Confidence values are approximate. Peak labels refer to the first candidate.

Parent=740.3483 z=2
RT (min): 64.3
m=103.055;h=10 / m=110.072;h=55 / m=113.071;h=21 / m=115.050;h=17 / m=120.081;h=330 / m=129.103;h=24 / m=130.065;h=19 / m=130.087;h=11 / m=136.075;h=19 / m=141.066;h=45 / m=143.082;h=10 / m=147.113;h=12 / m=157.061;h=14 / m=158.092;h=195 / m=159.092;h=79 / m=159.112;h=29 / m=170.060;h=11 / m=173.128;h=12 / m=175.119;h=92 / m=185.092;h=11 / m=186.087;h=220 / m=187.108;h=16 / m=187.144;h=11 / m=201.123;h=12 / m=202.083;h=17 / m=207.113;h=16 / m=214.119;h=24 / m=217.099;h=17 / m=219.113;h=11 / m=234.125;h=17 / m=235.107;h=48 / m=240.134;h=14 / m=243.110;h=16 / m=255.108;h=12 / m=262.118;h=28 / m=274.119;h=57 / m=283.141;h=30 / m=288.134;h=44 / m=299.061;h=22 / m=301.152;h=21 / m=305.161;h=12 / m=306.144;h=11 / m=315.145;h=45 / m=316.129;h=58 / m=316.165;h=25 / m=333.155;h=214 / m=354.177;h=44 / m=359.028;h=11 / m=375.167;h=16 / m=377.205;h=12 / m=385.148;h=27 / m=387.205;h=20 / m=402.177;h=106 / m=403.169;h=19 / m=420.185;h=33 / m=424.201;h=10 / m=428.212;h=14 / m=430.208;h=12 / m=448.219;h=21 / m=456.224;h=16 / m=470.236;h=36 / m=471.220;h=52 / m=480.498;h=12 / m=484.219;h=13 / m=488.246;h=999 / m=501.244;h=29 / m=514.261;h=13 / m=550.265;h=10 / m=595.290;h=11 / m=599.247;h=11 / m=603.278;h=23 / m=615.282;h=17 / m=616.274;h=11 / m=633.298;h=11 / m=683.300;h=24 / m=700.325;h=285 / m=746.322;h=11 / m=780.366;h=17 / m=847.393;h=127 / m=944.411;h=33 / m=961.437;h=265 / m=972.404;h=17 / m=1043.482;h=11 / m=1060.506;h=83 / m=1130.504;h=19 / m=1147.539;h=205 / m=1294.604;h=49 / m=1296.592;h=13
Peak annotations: 120.081 F immonium, 158.092 a2, 159.112 int SV-CO, 175.119 y1, 185.092 int PS, 186.087 b2, 187.108 int SV, 207.113 int FS-CO, 214.119 int VN, 217.099 int FS-H2O, 219.113 int AF, 234.125 int NF-CO, 235.107 int FS, 262.118 int NF, 283.141 int SVN-H2O, 288.134 int AFS-H2O, 301.152 int SVN, 305.161 a3, 306.144 int AFS, 315.145 b3-H2O, 316.129 b3-NH3, 333.155 b3, 402.177 b4-H2O, 420.185 b4, 424.201 y7^2, 448.219 int FSVN, 470.236 y4-H2O, 471.220 y4-NH3, 488.246 y4, 501.244 b5-H2O, 603.278 y5, 616.274 b6-NH3, 633.298 b6, 683.300 y6-NH3, 700.325 y6, 780.366 b7, 847.393 y7, 944.411 y8-NH3, 961.437 y8, 1043.482 y9-NH3, 1060.506 y9, 1130.504 y10-NH3, 1147.539 y10, 1294.604 y11
Candidate: NAFSVNFPDPSER
Reliability: near certain, 99%
Modifications: none | Chemical formula: C65H94N18O22 | Calculated monoisotopic mass: 1478.6790 Da | Mass error: +2.1 ppm | Bond coverage: 9 of 12 | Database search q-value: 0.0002 | Protein's organism: Drosophila melanogaster | Residues whose order the peaks leave open: N1-A2, P10-E12

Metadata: Species sampled: Drosophila melanogaster. The proteins had been digested by trypsin. Fragmentation was carried out by HCD, with Q Exactive as the instrument.